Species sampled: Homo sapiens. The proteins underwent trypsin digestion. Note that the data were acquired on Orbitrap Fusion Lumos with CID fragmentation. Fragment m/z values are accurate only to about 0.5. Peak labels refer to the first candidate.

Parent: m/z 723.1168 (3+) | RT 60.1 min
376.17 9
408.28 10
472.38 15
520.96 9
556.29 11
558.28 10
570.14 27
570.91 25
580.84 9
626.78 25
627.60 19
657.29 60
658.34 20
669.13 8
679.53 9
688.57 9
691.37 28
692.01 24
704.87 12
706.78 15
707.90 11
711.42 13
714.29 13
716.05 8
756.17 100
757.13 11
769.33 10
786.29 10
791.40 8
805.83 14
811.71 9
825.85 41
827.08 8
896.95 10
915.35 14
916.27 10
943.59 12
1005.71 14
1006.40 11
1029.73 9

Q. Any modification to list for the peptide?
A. Yes, namely a TMT 6/10/11-plex tag on the N-terminus, a TMT 6/10/11-plex tag on K1 and a TMT 6/10/11-plex tag on K13.

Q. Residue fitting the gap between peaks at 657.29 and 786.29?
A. Subtraction gives 129.00, which matches the residue mass of glutamate (E) (129.04).

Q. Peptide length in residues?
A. The peptide is 13 residues long.

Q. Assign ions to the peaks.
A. {"y1": 376.17, "y4": 657.29, "y5": 786.29, "y6": 915.35, "b3 2+": 408.28, "b4": 943.59, "b4 2+": 472.38, "b5 2+": 520.96, "b6 2+": 570.14, "b7 2+": 626.78, "b8 2+": 691.37, "b9 2+": 756.17, "b12 2+": 896.95, "y5-NH3": 769.33, "b2-NH3": 669.13, "y6 13C": 916.27}

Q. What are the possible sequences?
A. [TMT6plex]-K[TMT6plex]VEQPVIEEPALK[TMT6plex]
Conf.: 99%

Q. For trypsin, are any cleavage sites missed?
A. Uncut after K1; total 1.

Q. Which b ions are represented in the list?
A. b3, b4, b5, b6, b7, b8, b9 and b12.

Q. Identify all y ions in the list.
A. y1, y4, y5 and y6.